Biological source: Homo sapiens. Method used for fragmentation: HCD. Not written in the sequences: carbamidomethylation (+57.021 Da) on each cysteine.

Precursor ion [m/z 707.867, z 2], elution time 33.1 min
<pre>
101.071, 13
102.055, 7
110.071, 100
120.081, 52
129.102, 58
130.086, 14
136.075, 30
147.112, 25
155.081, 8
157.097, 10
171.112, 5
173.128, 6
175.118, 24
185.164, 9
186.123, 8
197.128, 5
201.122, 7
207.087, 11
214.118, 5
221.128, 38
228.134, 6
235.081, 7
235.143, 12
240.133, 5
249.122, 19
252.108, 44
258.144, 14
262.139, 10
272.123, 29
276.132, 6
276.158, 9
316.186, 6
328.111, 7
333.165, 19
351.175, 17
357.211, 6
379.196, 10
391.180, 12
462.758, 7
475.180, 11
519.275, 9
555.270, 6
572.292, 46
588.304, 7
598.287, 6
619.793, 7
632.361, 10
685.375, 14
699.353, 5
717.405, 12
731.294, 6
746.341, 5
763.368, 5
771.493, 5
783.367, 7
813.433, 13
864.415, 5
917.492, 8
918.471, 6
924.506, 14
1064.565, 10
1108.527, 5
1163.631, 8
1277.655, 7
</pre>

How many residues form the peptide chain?
It has 12 residues.

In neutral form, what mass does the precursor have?
Mass (neutral) 1413.719 Da, computed as (m/z − 1.00728) × 2.

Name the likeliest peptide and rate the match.
- HNVFGLDLKDEK: very high, 99%

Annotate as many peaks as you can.
102.055 = Imm-E, 110.071 = Imm-H, 120.081 = Imm-F, 129.102 = y1-H2O+, 130.086 = y1-NH3+, 147.112 = y1+, 171.112 = GL internal, 186.123 = NV-CO internal, 214.118 = NV internal, 235.081 = b2-NH3+, 252.108 = b2+, 258.144 = y2-H2O+, 276.158 = y2+, 333.165 = b3-H2O+, 351.175 = b3+, 357.211 = DLK internal, 391.180 = y3+, 519.275 = y4+, 555.270 = b5+, 632.361 = y5+, 699.353 = precursor-NH3++, 783.367 = b7+, 917.492 = y8+, 1064.565 = y9+, 1163.631 = y10+, 1277.655 = y11+

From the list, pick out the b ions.
b2, b3, b5 and b7.